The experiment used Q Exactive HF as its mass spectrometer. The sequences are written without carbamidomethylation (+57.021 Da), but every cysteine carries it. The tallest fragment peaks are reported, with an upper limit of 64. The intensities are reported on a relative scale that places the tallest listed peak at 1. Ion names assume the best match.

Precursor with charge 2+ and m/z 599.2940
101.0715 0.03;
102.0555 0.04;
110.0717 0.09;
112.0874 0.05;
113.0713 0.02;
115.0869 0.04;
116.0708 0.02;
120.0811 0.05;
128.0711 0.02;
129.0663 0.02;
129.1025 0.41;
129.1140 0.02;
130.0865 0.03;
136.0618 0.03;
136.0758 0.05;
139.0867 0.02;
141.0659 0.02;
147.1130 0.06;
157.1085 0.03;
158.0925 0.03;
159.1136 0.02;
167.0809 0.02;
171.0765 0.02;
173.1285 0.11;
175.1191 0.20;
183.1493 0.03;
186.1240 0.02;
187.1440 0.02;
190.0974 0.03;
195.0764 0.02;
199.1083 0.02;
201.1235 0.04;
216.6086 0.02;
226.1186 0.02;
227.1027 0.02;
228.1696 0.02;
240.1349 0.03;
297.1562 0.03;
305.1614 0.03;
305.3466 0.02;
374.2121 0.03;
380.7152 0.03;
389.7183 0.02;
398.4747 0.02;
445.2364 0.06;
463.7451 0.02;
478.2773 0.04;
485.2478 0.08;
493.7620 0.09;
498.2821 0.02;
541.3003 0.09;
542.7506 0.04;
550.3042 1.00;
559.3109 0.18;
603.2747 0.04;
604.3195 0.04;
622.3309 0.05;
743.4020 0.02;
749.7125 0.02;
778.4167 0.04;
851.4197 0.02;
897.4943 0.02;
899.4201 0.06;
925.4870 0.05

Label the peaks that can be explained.
y1 at 175.12; y4 at 478.28; y9++ at 542.75; y1-H2O at 157.11; y1-NH3 at 158.09; y2-NH3 at 305.16; y6-H3PO4 at 604.32; y7-H3PO4++ at 380.72; y8-H3PO4++ at 445.24; y9-H3PO4++ at 493.76; b6-H3PO4 at 622.33; b8-H3PO4 at 778.42; b8-H3PO4++ at 389.72; b9-H3PO4 at 925.49; a2 at 183.15; precursor-H3PO4++ at 550.30; int PE-CO at 199.11; int PE at 227.10; imm. E at 102.06; imm. R-NH3 at 112.09; imm. F at 120.08; imm. R at 129.11

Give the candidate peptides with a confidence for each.
1. IPERGS[+79.9663]GVFR | high

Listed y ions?
y1, y4 and y9.

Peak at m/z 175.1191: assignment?
The identity of the m/z 175.1191 peak is y1: the last residue (R), charge 1+.